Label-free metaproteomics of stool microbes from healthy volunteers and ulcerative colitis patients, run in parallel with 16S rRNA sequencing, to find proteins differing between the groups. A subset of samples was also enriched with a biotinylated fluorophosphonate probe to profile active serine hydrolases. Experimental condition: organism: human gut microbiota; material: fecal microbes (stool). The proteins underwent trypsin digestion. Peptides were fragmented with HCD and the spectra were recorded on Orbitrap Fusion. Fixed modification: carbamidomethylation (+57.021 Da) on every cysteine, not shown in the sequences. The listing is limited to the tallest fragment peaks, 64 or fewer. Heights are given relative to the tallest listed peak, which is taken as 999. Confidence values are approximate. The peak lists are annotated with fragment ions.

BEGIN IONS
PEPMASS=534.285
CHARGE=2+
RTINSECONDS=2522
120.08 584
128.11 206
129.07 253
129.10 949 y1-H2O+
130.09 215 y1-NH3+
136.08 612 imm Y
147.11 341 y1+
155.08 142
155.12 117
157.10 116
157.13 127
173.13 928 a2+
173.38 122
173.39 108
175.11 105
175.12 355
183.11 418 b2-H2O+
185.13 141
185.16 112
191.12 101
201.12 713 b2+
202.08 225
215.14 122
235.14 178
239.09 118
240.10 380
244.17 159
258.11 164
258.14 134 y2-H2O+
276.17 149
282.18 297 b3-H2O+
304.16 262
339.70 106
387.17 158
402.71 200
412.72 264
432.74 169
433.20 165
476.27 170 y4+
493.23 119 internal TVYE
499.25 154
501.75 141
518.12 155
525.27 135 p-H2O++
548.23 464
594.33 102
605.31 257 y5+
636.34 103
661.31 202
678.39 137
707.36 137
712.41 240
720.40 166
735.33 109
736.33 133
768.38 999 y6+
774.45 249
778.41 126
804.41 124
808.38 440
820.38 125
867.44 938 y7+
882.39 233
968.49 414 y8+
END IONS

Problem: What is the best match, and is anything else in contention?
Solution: VTVYETVQ(deam)K
Estimated confidence: 0.95

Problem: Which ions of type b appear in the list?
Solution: b2.

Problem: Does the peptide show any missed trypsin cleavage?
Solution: It has none.

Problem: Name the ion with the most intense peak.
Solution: What appears at m/z 768.38 is y6+, namely the last 6 residues (YETVQK), charge 1+.

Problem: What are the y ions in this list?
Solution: y1, y4, y5, y6, y7 and y8.